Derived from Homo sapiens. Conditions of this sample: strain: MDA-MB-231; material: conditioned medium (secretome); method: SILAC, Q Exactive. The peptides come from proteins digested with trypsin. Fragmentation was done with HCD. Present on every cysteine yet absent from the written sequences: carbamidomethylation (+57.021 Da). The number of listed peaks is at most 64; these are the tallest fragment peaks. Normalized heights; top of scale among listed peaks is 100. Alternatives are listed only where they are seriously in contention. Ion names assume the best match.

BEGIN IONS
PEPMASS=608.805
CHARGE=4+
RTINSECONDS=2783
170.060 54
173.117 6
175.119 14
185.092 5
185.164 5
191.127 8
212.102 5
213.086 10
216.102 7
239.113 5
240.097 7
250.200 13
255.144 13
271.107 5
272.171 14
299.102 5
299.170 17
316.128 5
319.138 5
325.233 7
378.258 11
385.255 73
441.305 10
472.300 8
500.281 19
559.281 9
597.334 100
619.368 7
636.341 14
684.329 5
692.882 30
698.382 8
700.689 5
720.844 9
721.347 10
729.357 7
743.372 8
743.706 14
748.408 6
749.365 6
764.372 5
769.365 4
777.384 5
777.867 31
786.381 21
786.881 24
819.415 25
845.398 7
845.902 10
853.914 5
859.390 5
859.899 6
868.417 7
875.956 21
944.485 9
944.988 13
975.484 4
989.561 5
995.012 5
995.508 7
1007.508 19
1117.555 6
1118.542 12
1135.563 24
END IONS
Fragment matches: 597.334 is y5, 385.255 is y3, 777.867 is b12-NH3^2, 819.415 is y13^2, 786.881 is b12^2+i, 875.956 is y14^2, 786.381 is b12^2, 500.281 is y4, 299.170 is y5^2, 175.119 is y1, 272.171 is y2, 255.144 is y2-NH3, 944.988 is y15^2+i, 213.086 is int(PD), 721.347 is b11-NH3^2+i, 720.844 is b11-NH3^2, 944.485 is y15^2, 698.382 is y6, 995.508 is y16^2+i, 729.357 is b11^2, 995.012 is y16^2, 316.128 is b2, 239.113 is int(TH), 185.092 is int(PD-CO), 975.484 is y8
Peptide call: WEQTHLTYRIENYTPDLPR 99%
Mods: none
Elemental formula: C110H162N30O33
Matched intensity: 55%
Cleavages seen: 13 of 18
Protein: Interstitial collagenase (MMP1, P03956)
Protein's organism: Homo sapiens